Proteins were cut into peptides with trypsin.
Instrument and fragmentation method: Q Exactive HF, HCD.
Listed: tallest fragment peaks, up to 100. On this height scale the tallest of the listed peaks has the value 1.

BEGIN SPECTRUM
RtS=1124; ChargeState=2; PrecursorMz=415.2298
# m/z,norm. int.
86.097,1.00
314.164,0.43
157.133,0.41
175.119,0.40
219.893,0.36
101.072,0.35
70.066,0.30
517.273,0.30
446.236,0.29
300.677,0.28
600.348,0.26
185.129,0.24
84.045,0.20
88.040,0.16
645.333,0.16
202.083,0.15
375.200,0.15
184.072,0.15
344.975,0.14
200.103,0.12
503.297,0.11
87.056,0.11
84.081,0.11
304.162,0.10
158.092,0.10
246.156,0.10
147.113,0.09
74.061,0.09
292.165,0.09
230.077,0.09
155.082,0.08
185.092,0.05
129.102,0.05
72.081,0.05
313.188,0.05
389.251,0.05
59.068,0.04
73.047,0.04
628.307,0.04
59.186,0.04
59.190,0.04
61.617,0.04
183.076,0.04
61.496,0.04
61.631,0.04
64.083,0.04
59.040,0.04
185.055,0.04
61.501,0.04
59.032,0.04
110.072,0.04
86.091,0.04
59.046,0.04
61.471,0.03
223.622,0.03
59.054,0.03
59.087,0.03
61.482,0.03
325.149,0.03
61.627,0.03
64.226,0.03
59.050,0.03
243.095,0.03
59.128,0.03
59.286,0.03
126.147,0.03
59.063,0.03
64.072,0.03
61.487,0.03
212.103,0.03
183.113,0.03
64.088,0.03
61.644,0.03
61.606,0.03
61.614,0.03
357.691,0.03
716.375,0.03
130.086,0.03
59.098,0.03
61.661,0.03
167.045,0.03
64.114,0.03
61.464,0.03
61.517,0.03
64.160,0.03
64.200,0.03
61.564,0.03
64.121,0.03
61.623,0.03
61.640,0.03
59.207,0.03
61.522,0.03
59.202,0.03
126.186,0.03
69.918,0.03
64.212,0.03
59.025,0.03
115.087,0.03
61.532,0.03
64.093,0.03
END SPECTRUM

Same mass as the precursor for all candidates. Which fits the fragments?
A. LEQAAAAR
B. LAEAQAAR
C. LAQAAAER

Option C: LAQAAAER. Count of matched b and y ions: 3 for A, 5 for B and 10 for C.

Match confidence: 0.99
Annotated peaks:
- y1 +R, 175.12
- y2 +E, 304.16
- y3 +A, 375.20
- y4 +A, 446.24
- y4(2+), 223.62
- y5 +A, 517.27
- y6 +Q, 645.33
- y7 +A, 716.38
- b2 +LA, 185.13
- b3 +Q, 313.19
- y1-NH3, 158.09
- y6-NH3, 628.31
- y6-H2O(2+), 314.16
- a2, 157.13
- int. AQ, 200.10
- imm(E-H2O), 84.05
- imm(L/I), 86.10
- imm(Q), 101.07